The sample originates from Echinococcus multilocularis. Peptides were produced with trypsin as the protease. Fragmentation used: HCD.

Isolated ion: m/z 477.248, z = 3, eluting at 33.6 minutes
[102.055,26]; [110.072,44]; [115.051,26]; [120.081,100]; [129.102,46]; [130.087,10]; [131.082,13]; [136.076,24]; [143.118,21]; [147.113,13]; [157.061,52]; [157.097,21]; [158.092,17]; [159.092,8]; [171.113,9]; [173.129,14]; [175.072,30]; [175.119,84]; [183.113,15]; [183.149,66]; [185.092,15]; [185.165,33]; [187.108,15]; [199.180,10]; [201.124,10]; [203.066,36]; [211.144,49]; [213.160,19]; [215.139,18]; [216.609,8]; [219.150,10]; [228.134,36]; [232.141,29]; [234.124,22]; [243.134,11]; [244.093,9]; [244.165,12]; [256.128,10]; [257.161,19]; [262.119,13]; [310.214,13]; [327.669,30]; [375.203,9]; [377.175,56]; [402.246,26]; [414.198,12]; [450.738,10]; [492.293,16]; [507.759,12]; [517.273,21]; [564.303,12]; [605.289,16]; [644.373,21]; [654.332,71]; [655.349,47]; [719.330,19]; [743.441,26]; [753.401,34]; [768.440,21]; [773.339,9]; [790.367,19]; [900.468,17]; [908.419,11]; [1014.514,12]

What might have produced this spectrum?
GGGIEILANEVSDR
Estimated probability: 0.98
Alternatives: none found

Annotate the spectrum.
y1 at 175.119; y3 at 377.175; y5 at 605.289; y6 at 719.330; y7 at 790.367; b2 at 115.051; b5 at 414.198; y1-NH3 at 158.092; y7-NH3 at 773.339; imm(E) at 102.055
Further peaks fit a co-eluting peptide: SDVLNFVHDNLR, charge 3, m/z 476.91; its peaks: b2 at 203.066; y3 at 402.246; y4 at 517.273; y5 at 654.332; y6 at 753.401; y7 at 900.468; y8 at 1014.514